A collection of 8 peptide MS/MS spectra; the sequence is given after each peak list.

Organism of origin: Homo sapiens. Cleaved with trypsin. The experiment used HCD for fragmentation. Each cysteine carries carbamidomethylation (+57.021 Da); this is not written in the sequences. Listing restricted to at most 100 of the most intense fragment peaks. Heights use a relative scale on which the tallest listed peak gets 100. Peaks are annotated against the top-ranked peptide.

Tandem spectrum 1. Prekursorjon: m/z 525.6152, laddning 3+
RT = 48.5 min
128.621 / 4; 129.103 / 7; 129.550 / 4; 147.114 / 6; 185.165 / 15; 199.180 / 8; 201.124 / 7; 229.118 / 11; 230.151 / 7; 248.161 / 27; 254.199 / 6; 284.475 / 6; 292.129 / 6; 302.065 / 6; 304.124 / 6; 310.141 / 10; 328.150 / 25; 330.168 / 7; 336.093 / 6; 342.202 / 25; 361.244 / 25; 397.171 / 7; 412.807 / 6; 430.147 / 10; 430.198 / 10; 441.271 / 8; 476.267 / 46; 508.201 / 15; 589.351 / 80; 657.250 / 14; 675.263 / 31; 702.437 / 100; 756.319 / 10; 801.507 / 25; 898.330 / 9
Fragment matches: 129.10 is y(1)-H2O, 147.11 is y(1), 201.12 is int(EV-CO), 229.12 is int(EV), 230.15 is y(2)-H2O, 248.16 is y(2), 310.14 is int(EPT-H2O), 328.15 is int(EPT), 330.17 is int(TEV), 342.20 is int(ILD), 361.24 is y(3), 441.27 is int(EVVI), 476.27 is y(4), 589.35 is y(5), 657.25 is b(6)-H2O, 675.26 is b(6), 702.44 is y(6), 756.32 is b(7)-H2O, 801.51 is y(7)
Rank 1: MSEPTEVVILDITK (99%)
Formula: C69H119N15O24S; Backbone bonds with an ion: 8 of 13; Organism: Homo sapiens; Observed mass: 1573.824 Da

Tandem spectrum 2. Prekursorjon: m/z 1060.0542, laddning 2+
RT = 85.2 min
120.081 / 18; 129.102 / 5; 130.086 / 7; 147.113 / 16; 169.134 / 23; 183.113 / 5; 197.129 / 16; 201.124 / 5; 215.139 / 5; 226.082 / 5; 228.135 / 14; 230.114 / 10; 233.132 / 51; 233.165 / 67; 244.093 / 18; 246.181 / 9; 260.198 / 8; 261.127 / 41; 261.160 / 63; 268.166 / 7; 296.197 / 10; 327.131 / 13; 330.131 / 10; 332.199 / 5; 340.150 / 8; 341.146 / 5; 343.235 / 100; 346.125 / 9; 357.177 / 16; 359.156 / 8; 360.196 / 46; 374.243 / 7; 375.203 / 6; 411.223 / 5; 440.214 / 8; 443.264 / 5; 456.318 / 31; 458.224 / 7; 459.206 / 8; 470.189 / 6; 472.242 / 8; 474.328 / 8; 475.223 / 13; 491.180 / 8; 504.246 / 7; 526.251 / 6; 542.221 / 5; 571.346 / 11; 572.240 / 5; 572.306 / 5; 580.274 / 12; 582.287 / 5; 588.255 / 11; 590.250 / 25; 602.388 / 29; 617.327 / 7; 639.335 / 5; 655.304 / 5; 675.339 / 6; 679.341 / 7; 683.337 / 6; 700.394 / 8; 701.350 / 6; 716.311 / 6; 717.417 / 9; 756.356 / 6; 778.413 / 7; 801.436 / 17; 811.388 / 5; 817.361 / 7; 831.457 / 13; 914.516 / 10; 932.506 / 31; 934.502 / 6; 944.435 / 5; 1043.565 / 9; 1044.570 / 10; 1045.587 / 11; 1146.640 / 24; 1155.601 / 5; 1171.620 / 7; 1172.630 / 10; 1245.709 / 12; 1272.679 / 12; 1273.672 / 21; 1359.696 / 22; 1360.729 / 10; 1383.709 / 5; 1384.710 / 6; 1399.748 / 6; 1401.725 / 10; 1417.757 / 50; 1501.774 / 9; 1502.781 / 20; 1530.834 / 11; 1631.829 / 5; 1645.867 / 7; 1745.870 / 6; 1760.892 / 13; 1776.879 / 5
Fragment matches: 120.08 is imm. F, 129.10 is y(1)-H2O, 130.09 is y(1)-NH3, 147.11 is y(1), 233.17 is a(2), 246.18 is y(2), 261.16 is b(2), 341.15 is int(ETQ-H2O), 343.24 is y(3), 346.13 is int(TED), 357.18 is int(LNE), 359.16 is int(ETQ), 374.24 is b(3), 375.20 is int(FLN), 456.32 is y(4), 458.22 is int(LNET), 459.21 is int(ITED), 472.24 is int(TQEI), 504.25 is int(FLNE), 571.35 is y(5), 617.33 is b(5), 700.39 is y(6), 701.35 is b(6)-NH3, 801.44 is y(7), 914.52 is y(8), 1043.57 is y(9), 1044.57 is y(9) M+1, 1171.62 is y(10), 1172.63 is y(10) M+1, 1272.68 is y(11), 1273.67 is y(11) M+1, 1383.71 is y(12)-NH3, 1384.71 is y(12)-NH3 M+1, 1501.77 is y(13), 1502.78 is y(13) M+1
Rank 1: LFLNETQTQEITEDIPVK with an M+1 precursor (90%)
Formula: C94H152N22O33; Backbone bonds with an ion: 14 of 17; Organism: Homo sapiens; Observed mass: 2118.094 Da (M+1 peak)

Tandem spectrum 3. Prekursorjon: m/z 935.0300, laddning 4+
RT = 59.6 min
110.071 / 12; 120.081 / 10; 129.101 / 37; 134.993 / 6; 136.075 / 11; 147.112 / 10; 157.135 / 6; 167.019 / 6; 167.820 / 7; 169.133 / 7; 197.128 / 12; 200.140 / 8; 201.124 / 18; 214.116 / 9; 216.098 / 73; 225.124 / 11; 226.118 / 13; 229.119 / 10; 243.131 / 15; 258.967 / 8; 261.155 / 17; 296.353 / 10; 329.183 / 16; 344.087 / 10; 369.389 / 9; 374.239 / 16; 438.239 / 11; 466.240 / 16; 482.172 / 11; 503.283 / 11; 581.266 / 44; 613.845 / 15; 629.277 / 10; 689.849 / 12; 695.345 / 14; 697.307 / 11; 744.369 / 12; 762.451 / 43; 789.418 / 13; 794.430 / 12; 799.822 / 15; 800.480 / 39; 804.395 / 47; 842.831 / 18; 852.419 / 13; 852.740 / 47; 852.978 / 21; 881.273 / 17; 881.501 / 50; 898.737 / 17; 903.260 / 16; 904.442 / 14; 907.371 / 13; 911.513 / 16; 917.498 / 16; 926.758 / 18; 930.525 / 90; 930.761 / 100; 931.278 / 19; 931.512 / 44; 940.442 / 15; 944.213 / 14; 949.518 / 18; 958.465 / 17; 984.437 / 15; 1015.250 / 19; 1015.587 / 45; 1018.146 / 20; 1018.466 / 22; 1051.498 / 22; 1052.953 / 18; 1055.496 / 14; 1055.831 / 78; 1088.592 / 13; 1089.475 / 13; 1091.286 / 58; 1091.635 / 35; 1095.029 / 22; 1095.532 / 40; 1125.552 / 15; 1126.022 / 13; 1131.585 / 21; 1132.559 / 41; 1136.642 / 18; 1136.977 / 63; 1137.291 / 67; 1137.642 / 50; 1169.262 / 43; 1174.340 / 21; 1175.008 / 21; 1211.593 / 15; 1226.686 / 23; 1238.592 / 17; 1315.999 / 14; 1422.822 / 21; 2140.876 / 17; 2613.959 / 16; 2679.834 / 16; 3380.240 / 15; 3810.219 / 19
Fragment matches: 110.07 is imm. H, 120.08 is imm. F, 129.10 is y(1)-H2O, 147.11 is y(1), 216.10 is b(2), 261.16 is y(2), 329.18 is b(3), 374.24 is y(3), 466.24 is b(4), 503.28 is y(4), 581.27 is b(5), 799.82 is b(22)+++, 852.74 is y(30)++++, 911.51 is y(15)++, 930.53 is precursor-NH3++++, 931.51 is y(8)-H2O, 944.21 is y(25)+++, 949.52 is y(8), 1136.64 is y(30)+++, 1136.98 is y(30)+++ M+1, 1174.34 is y(31)+++, 1211.59 is y(10)
Rank 1: SQIHDIVLVGGSTRIPKIQKLLQDFFNGKELNK with an M+1 precursor (90%)
Formula: C169H279N47O48; Backbone bonds with an ion: 13 of 32; Organism: Homo sapiens; Observed mass: 3736.091 Da (M+1 peak)

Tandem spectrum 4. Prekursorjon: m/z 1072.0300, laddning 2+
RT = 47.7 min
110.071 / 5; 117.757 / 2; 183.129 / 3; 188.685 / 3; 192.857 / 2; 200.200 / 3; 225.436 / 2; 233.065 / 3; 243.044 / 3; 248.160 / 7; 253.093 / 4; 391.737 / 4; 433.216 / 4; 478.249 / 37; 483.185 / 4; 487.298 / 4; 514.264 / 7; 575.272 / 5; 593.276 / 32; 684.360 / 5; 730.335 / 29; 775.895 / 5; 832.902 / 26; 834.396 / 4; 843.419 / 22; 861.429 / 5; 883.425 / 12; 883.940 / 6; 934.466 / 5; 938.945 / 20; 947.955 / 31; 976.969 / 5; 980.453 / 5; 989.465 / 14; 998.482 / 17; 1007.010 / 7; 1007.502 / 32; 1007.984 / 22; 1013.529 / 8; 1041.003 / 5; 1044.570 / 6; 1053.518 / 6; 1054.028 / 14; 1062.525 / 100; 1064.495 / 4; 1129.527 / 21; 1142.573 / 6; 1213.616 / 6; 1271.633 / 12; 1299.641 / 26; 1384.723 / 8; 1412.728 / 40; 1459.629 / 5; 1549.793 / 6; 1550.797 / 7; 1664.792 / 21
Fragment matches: 110.07 is imm. H, 248.16 is y(2), 253.09 is int(HD), 478.25 is y(4), 483.19 is int(HDTE), 514.26 is b(4), 575.27 is y(5)-H2O, 593.28 is y(5), 684.36 is b(6), 730.34 is y(6), 832.90 is b(15)++, 843.42 is y(7), 883.43 is b(16)++, 938.95 is b(17)-H2O++, 947.96 is b(17)++, 989.47 is b(18)-H2O++, 998.48 is b(18)++, 1007.01 is y(18)++, 1013.53 is y(9), 1062.53 is precursor-H2O++, 1129.53 is b(10), 1142.57 is y(10), 1213.62 is y(11), 1299.64 is b(12), 1384.72 is a(13), 1412.73 is b(13), 1549.79 is b(14), 1550.80 is b(14) M+1, 1664.79 is b(15)
Rank 1: ERVEAVNMAEGIIHDTETK with an M+1 precursor (90%)
Formula: C89H148N26O33S; Backbone bonds with an ion: 13 of 18; Organism: Homo sapiens; Observed mass: 2142.045 Da (M+1 peak)

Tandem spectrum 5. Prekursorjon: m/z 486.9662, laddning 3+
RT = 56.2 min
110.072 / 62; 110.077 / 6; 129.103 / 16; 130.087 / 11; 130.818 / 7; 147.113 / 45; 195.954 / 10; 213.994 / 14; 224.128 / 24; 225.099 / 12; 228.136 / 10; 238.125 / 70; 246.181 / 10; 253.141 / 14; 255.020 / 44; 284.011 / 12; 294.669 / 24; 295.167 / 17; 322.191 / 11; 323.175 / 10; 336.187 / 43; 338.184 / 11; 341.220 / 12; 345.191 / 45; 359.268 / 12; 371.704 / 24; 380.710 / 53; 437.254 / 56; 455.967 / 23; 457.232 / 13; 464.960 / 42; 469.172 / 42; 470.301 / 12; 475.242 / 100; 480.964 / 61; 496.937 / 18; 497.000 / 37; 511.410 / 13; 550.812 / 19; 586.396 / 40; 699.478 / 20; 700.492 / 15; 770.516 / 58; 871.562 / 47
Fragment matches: 110.07 is imm. H, 129.10 is y(1)-H2O, 130.09 is y(1)-NH3, 147.11 is y(1), 225.10 is b(2), 228.14 is int(VQ), 238.13 is b(4)++, 246.18 is y(2), 294.67 is b(5)++, 336.19 is b(6)-H2O++, 338.18 is b(3), 341.22 is int(LVQ), 345.19 is b(6)++, 359.27 is y(3), 371.70 is b(7)-H2O++, 380.71 is b(7)++, 437.25 is b(8)++, 457.23 is b(4)-H2O, 470.30 is y(4)-NH3, 475.24 is b(4), 480.96 is precursor-H2O+++, 550.81 is b(10)++, 586.40 is y(5), 699.48 is y(6), 770.52 is y(7), 871.56 is y(8)
Rank 1: HSLHLTALVQLVK (99%)
Formula: C67H115N19O17; Backbone bonds with an ion: 10 of 12; Organism: Homo sapiens; Observed mass: 1457.877 Da

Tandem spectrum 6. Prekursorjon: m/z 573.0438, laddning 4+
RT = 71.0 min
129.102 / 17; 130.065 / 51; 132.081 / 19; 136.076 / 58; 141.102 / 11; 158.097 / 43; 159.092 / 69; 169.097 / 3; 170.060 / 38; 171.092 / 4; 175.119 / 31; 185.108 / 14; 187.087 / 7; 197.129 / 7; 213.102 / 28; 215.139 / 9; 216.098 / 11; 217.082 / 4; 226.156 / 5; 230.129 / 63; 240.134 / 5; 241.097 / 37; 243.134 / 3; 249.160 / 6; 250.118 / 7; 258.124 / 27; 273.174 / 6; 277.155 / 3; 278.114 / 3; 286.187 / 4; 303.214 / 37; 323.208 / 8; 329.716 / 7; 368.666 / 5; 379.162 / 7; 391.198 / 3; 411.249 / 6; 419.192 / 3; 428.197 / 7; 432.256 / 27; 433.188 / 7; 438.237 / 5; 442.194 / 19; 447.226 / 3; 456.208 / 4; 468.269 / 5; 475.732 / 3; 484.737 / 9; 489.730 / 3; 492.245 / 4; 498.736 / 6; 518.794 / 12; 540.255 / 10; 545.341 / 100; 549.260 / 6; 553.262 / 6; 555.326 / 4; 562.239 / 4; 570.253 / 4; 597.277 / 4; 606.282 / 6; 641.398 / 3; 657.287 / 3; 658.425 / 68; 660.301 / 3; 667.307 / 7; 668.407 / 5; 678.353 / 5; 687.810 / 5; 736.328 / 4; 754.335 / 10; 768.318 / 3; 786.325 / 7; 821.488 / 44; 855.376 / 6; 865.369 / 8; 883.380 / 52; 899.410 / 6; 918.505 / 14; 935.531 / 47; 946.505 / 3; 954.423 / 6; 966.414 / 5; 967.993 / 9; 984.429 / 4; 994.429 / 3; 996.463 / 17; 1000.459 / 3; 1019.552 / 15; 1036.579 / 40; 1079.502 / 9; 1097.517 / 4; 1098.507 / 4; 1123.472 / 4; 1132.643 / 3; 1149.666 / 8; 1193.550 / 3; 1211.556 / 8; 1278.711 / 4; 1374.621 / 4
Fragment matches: 136.08 is imm. Y, 141.10 is int(AP-CO), 159.09 is imm. W, 169.10 is int(AP), 175.12 is y(1), 197.13 is int(IT-H2O), 215.14 is int(IT), 216.10 is int(TN), 217.08 is int(SE), 226.16 is int(PK), 230.13 is a(2), 243.13 is int(EI), 249.16 is int(YI-CO), 250.12 is int(NY-CO), 258.12 is b(2), 273.17 is y(4)++, 277.16 is int(YI), 278.11 is int(NY), 286.19 is y(2)-NH3, 303.21 is y(2), 323.21 is int(PPK), 329.72 is y(5)++, 379.16 is int(TNY), 391.20 is int(NYI), 411.25 is y(6)++, 432.26 is y(3), 438.24 is int(PPKD), 456.21 is int(PKDD), 468.27 is y(7)++, 492.25 is int(ITNY), 518.79 is y(8)++, 545.34 is y(4), 553.26 is int(PPKDD), 562.24 is b(11)-NH3++, 570.25 is int(PKDDGG), 641.40 is y(5)-NH3, 658.43 is y(5), 821.49 is y(6), 918.51 is y(7)-NH3, 935.53 is y(7), 967.99 is y(17)++, 994.43 is b(10)-NH3, 1019.55 is y(8)-NH3, 1036.58 is y(8), 1123.47 is b(11)-NH3, 1132.64 is y(9)-NH3, 1149.67 is y(9), 1278.71 is y(10)
Rank 1: WAPPKDDGGSEITNYILEKR (99%)
Formula: C102H157N27O33; Backbone bonds with an ion: 12 of 19; Organism: Homo sapiens; Observed mass: 2288.146 Da

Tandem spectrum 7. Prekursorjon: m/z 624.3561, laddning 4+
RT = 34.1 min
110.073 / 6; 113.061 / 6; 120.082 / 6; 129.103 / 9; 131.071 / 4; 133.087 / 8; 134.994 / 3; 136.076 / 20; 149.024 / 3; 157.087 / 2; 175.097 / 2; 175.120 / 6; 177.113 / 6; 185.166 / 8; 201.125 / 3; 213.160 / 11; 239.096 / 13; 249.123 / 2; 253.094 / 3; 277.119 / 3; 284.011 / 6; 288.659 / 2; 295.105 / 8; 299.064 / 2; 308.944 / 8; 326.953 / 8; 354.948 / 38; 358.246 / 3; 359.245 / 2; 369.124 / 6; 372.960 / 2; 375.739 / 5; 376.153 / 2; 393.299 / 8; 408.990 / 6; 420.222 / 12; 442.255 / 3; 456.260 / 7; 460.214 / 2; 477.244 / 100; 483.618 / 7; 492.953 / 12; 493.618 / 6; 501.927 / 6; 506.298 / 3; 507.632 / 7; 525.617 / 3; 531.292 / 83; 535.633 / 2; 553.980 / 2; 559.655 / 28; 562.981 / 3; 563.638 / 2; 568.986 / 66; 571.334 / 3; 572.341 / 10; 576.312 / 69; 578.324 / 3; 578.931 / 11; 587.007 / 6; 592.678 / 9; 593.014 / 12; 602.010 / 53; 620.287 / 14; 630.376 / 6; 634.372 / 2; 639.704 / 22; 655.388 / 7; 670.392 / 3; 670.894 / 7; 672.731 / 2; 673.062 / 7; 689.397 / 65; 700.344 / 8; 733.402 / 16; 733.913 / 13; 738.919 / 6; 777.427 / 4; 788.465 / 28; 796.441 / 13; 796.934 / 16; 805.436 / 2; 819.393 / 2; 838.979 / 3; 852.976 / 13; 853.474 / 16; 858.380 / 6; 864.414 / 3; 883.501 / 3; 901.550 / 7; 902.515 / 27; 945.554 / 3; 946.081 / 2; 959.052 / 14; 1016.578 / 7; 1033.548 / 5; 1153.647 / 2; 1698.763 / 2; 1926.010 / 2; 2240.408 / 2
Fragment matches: 110.07 is imm. H, 175.12 is y(1), 288.66 is y(6)++, 420.22 is y(4), 456.26 is b(4), 460.21 is y(5)-NH3, 477.24 is y(5), 493.62 is b(13)+++, 576.31 is y(6), 578.32 is y(21)++++, 655.39 is b(6), 689.40 is y(7), 788.47 is y(8), 901.55 is y(9), 1016.58 is y(10), 1153.65 is y(11)
Rank 1: ALRDAKMDKAKIHDIVLVGGSTR (99%)
Formula: C107H188N34O32S; Backbone bonds with an ion: 12 of 22; Organism: Homo sapiens; Observed mass: 2493.395 Da

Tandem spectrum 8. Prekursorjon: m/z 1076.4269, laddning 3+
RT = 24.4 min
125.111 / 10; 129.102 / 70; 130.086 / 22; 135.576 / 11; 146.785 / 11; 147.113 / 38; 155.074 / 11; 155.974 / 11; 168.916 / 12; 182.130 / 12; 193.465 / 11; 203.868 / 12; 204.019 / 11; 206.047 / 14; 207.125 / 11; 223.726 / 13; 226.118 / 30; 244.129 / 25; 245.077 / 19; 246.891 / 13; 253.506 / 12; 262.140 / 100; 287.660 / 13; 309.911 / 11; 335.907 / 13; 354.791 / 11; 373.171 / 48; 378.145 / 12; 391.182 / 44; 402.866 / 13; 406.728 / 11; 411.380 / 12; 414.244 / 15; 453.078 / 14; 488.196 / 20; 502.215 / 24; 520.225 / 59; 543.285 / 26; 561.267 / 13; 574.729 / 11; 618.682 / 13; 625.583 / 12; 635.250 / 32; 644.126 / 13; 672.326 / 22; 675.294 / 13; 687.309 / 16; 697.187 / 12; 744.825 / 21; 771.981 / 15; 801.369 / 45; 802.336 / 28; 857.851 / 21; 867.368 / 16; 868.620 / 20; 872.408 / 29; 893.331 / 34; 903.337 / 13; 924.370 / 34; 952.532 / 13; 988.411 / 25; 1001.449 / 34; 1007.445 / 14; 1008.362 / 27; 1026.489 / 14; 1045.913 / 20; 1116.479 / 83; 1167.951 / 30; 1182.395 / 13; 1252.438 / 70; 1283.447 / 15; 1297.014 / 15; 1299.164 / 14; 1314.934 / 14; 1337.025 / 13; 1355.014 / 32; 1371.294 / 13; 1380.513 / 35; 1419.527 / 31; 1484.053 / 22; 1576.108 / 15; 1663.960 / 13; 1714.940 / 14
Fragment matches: 129.10 is y(1)-H2O, 130.09 is y(1)-NH3, 147.11 is y(1), 244.13 is y(2)-H2O, 245.08 is int(ED), 262.14 is y(2), 373.17 is y(3)-H2O, 391.18 is y(3), 414.24 is b(3), 488.20 is int(DKED), 502.22 is y(4)-H2O, 520.23 is y(4), 543.29 is b(4), 635.25 is y(5), 672.33 is b(5), 687.31 is b(11)++, 744.83 is b(12)++, 801.37 is b(6), 802.34 is b(13)++, 857.85 is b(14)-H2O++, 872.41 is b(7), 893.33 is y(7), 924.37 is b(15)++, 988.41 is b(16)++, 1001.45 is b(8), 1008.36 is y(8), 1116.48 is b(9), 1167.95 is b(19)++, 1252.44 is y(10), 1297.01 is b(21)++, 1380.51 is y(11)
Rank 1: RKEEEEAEDKEDDEDKDEDEEDEEDK (99%)
Formula: C125H191N33O67; Backbone bonds with an ion: 19 of 25; Organism: Homo sapiens; Observed mass: 3226.259 Da